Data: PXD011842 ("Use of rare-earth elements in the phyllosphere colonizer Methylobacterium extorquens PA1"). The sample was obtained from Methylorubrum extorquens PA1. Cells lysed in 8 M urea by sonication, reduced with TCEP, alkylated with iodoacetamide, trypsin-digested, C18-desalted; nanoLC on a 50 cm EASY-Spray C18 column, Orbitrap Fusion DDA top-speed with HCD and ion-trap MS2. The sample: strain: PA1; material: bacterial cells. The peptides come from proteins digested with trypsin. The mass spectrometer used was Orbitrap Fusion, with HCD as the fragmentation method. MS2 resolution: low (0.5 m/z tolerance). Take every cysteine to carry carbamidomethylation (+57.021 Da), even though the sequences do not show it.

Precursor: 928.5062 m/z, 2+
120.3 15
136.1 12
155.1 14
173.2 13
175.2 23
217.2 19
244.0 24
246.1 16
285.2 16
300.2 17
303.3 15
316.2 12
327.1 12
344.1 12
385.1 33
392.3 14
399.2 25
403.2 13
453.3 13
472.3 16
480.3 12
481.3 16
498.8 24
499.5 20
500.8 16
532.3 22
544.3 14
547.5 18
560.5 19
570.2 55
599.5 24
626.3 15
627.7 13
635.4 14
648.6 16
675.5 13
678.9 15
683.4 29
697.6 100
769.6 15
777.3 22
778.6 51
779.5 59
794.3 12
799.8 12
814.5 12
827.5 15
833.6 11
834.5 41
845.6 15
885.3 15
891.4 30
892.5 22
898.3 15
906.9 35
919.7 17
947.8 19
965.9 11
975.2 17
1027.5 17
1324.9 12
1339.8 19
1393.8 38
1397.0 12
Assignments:
- y1 +R, 175.2
- y7, 697.6
- y8 +H, 834.5
- y9 +L, 947.8
- y13, 1393.8
- b3 +IAD, 300.2
- b5 +YP, 560.5
- b8-H2O, 891.4
- a5, 532.3
- precursor-H2O 2+, 919.7
- Imm-F, 120.3
- Imm-Y, 136.1
First choice: IADYPFTTLHPGLGVVR
Confidence: probable
Elemental formula: C87H134N22O23
Calculated monoisotopic mass: 1854.9992 Da
Precursor mass error: -0.7 ppm
Cleavages seen: 7 of 16
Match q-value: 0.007
Source protein: GTPase Obg (obg, A9VYM4)
Protein positions: 186-202
Taxon: Methylorubrum extorquens